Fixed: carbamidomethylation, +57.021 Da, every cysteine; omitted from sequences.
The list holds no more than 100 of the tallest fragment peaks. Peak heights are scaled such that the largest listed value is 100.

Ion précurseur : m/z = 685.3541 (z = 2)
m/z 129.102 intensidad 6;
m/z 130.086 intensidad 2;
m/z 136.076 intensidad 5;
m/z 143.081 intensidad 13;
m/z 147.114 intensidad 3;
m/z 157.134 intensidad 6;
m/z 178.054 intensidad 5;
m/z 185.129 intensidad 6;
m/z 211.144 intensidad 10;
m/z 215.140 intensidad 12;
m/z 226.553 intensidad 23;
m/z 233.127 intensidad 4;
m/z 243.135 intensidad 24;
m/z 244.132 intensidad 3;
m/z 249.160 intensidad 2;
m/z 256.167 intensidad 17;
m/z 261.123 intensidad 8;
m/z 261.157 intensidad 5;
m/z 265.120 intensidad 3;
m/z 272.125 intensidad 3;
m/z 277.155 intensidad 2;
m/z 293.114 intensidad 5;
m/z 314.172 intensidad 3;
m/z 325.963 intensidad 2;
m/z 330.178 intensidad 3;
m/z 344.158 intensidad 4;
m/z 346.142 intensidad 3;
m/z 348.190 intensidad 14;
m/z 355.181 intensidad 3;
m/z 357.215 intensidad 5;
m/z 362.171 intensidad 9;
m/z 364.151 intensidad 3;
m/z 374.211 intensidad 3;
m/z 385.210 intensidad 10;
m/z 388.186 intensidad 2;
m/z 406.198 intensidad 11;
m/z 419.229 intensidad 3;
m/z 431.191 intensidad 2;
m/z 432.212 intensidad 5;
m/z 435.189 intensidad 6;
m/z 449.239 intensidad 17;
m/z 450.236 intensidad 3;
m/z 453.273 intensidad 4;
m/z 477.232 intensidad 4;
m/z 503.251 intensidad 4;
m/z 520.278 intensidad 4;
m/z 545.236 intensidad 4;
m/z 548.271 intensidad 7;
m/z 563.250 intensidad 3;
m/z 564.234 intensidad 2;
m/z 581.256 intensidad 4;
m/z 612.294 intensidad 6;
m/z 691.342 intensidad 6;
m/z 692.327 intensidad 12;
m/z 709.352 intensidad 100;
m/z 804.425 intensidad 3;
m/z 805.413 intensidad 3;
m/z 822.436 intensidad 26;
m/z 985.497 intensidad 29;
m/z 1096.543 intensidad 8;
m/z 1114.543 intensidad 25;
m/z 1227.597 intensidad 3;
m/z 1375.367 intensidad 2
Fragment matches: [(709.352, "y6"), (985.497, "y8"), (822.436, "y7"), (1114.543, "y9"), (243.135, "int. IE"), (256.167, "b3"), (449.239, "y4"), (348.190, "y3"), (143.081, "b2"), (215.140, "int. IE-CO"), (692.327, "y6-NH3"), (406.198, "int. IEY"), (211.144, "int. LP"), (385.210, "b4"), (362.171, "int. PYT"), (261.123, "int. PY"), (1096.543, "y9-H2O"), (548.271, "b5"), (691.342, "y6-H2O"), (129.102, "y1-H2O"), (612.294, "y5"), (185.129, "int. AI"), (157.134, "int. AI-CO"), (136.076, "immonium Y"), (293.114, "int. EY"), (261.157, "y2"), (357.215, "a4"), (432.212, "y4-NH3"), (233.127, "int. PY-CO"), (503.251, "int. EYLP"), (477.232, "int. AIEY"), (520.278, "a5"), (244.132, "y2-NH3"), (805.413, "y7-NH3"), (147.114, "y1"), (314.172, "int. AIE"), (374.211, "int. YLP"), (804.425, "y7-H2O"), (330.178, "y3-H2O"), (265.120, "int. YT"), (355.181, "y6^2"), (563.250, "int. PYTSN"), (130.086, "y1-NH3"), (277.155, "int. YL"), (249.160, "int. YL-CO"), (388.186, "int. IEY-H2O")]
Candidate sequences:
1) AAIEYLPYTSNK: 0.99
Mods: none
Chemical formula: C63H96N14O20
Monoisotopic mass: 1368.6925 Da
Error: +0.8 ppm
Matched intensity: 86%
From protein: Polyamine aminopropyltransferase (speE, A0A1M7SWV7)
Location: 124-135
Species: Fervidobacterium gondwanense
Observed mass: 1368.694 Da
Order not shown by the fragments: none

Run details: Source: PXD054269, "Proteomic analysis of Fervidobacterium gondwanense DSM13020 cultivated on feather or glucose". The sample was obtained from Fervidobacterium gondwanense DSM 13020. Sample conditions: strain: DSM 13020; genome: CP126501. Enzyme: trypsin. MS used: Orbitrap Exploris 480.